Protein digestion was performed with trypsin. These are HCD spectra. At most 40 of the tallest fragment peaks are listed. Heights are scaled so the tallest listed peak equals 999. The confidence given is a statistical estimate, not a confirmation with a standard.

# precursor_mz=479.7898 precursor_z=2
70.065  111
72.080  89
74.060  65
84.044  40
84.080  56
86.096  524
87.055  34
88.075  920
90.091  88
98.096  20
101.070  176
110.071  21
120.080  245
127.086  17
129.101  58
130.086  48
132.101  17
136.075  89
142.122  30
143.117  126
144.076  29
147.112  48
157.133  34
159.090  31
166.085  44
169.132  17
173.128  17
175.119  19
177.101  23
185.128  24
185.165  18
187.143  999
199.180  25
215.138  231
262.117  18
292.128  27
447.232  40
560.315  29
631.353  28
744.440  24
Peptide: TLLAIGGWK (99%)
PTMs: none; Calculated mass: 957.5648 Da; Precursor error: +0.3 ppm; Observed mass: 957.565 Da; Order taken from the database: T1-L2, G6-W8
Annotated peaks: a1 = 74.06 | imm. K-NH3 = 84.08 | imm. L/I = 86.10 | y1-H2O = 129.10 | y1-NH3 = 130.09 | y1 = 147.11 | internal LA-CO = 157.13 | imm. W = 159.09 | internal LA = 185.13 | a2 = 187.14 | b2 = 215.14 | y4 = 447.23 | y5 = 560.32 | y6 = 631.35 | y7 = 744.44